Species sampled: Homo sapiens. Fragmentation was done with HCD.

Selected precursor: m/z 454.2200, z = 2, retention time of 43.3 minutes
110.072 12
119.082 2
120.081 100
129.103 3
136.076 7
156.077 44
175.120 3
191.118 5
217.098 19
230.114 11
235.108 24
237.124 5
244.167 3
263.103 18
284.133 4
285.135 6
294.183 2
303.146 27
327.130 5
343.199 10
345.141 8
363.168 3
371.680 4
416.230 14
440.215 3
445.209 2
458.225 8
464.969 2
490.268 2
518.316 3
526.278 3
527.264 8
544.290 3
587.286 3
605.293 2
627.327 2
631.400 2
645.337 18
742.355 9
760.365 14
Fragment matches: 110.07 is imm(H), 120.08 is imm(F), 156.08 is y1, 230.11 is internal-TQ, 235.11 is a2, 263.10 is b2, 285.14 is y2-H2O, 303.15 is y2, 327.13 is internal-DTQ-H2O, 343.20 is internal-TQL, 345.14 is internal-DTQ, 371.68 is y6-H2O(2+), 416.23 is y3, 458.23 is internal-DTQL, 490.27 is internal-TQLF, 526.28 is y4-H2O, 527.26 is y4-NH3, 544.29 is y4, 587.29 is b5-H2O, 605.29 is b5, 627.33 is y5-H2O, 645.34 is y5, 742.36 is y6-H2O, 760.37 is y6
Top hit: FDTQLFH 99%
Bond coverage: 6 of 6
Protein match: Ras-related protein Rab-9A (RAB9A, P51151)
Organism: Homo sapiens